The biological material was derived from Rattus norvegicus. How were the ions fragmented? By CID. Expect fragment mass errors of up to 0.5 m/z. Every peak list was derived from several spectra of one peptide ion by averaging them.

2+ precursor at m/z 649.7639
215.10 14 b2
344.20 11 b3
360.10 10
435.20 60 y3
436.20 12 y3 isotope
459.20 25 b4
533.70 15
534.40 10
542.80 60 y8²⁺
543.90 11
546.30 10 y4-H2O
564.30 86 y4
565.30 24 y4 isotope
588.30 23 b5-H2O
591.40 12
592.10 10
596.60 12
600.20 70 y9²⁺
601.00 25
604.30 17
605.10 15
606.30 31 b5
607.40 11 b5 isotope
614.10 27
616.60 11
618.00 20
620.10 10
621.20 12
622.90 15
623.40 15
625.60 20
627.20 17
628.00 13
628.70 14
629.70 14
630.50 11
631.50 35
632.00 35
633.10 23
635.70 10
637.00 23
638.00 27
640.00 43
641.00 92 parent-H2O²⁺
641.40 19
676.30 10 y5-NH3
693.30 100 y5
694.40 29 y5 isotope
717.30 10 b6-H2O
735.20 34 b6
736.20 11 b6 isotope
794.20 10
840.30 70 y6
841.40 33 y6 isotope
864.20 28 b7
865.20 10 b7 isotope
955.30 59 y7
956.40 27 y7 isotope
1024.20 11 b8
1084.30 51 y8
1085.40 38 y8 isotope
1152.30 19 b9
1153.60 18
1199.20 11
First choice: VDEDFEEC[+57.0215]QK
Chance of being right: 99%
Molecular formula: C53H79N13O23S | Cleavages seen: 9 of 9